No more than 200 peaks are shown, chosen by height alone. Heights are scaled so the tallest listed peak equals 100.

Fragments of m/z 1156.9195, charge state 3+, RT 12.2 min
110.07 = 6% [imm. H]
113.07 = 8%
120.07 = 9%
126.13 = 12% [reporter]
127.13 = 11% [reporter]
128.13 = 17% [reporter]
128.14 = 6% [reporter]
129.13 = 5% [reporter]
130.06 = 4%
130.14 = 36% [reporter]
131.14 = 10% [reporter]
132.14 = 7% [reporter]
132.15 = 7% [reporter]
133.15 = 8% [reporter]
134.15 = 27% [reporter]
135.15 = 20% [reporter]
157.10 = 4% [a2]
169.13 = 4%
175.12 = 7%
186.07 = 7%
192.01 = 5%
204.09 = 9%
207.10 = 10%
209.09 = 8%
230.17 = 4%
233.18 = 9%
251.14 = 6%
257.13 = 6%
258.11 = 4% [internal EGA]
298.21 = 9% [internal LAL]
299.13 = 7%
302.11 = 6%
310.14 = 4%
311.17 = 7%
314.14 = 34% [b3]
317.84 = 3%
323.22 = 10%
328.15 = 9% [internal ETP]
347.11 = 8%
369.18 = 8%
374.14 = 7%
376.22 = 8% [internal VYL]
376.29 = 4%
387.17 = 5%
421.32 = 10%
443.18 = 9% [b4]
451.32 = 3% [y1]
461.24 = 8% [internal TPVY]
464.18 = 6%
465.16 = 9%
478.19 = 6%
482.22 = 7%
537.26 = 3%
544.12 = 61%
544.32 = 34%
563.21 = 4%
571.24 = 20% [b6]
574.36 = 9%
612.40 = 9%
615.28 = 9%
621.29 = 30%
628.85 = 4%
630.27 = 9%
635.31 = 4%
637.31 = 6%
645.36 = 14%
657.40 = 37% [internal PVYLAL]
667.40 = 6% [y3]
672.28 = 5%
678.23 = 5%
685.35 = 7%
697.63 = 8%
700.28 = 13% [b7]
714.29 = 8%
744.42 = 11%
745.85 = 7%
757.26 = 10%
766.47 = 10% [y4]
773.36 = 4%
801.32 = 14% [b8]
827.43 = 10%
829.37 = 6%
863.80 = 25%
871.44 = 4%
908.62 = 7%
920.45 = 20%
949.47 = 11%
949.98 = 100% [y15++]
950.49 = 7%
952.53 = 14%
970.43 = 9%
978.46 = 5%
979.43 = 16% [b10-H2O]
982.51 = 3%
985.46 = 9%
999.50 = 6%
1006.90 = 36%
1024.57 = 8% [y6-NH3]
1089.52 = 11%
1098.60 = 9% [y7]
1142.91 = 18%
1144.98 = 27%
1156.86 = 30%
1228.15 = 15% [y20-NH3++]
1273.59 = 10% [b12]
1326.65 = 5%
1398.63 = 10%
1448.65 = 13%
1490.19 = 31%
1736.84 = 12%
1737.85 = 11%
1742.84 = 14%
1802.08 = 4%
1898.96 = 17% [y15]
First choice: SPEEGAETPVYLALLPPDAEGPHGQFVSEK(tmtpro)
Certainty: very likely, 90%
Close rivals: none found
Monoisotopic mass: 3467.7421 Da; Precursor error: -1.6 ppm; Explained intensity: 40%; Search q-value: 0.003; Protein: Carbonyl reductase [NADPH] 1 (CBR1, P16152); Protein positions: 243-272; Neutral mass: 3467.737 Da

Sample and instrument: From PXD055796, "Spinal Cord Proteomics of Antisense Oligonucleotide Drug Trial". The sample analysed here came from Homo sapiens. Recorded for this sample: run type: fraction series; material: spinal cord tissue; extract: high-pH reversed-phase peptide fraction; fraction: 57. The peptides come from proteins digested with trypsin. The spectra come from Orbitrap Astral, and fragmentation was by HCD.